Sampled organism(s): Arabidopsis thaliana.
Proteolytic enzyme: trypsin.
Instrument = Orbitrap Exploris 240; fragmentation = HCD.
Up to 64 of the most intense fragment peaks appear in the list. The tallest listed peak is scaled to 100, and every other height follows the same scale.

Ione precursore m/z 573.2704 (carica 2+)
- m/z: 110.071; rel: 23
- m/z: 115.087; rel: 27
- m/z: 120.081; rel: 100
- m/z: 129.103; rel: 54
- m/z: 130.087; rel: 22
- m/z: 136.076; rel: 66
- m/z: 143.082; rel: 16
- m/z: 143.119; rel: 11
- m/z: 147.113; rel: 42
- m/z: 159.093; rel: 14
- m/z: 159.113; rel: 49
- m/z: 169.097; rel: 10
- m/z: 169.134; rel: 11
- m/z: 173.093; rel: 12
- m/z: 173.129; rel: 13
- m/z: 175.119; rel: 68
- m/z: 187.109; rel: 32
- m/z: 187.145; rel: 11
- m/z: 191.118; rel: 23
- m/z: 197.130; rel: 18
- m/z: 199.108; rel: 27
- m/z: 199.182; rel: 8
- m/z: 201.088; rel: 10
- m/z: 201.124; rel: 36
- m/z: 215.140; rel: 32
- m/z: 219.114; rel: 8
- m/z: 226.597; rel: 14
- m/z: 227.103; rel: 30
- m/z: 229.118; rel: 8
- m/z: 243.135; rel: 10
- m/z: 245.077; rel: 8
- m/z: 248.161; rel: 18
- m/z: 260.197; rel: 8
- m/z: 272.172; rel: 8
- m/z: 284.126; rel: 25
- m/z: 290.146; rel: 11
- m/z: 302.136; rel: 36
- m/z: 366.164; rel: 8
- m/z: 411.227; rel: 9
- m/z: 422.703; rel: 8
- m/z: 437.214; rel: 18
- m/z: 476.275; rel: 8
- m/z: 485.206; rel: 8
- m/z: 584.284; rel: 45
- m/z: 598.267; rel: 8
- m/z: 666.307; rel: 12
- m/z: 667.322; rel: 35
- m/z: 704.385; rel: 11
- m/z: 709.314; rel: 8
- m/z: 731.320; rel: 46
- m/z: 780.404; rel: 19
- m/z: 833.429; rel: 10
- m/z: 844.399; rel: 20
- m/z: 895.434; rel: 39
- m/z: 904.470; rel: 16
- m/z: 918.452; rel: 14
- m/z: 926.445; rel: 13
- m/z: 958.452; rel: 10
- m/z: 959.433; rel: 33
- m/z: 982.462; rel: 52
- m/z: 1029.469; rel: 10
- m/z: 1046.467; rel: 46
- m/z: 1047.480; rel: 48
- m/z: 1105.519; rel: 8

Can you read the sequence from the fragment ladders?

The precursor at m/z 573.2704, charge 2+, has a neutral mass of 1144.526 Da.

Take water plus a proton (19.018) as the start and read the y series from the C-terminus:
y1 175.119: +156.101 = R
y2 290.146: +115.027 = D
y3 437.214: +147.068 = F
y4 584.284: +147.070 = F
y5 731.320: +147.036 = M(+15.99)
y6 844.399: +113.079 = L/I
y7 959.433: +115.034 = D
y8 1046.467: +87.034 = S
From the last y ion to the whole peptide (MH+): 99.07 = V

From a start of one proton (1.007), the b ions read from the N-terminal end:
b2 187.109: +186.102 = possibly S + V (order not shown)
b3 302.136: +115.027 = D

Peptide matched to the spectrum: VSDIM(+15.99)FFDR, computed mass 1144.522 Da. Note that the steps do not separate L from I.

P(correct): 99%
Assigned peaks:
ion	m/z
Imm-F	120.081
a2	159.113
b2-18	169.097
y1	175.119
b2	187.109
b3-18	284.126
y2	290.146
b3	302.136
y5^2	366.164
y6^2	422.703
y3	437.214
y4	584.284
y5-64	667.322
y5	731.320
y6-64	780.404
y6	844.399
y7-64	895.434
y7	959.433
y8-64	982.462
y8	1046.467
y8 M+1	1047.480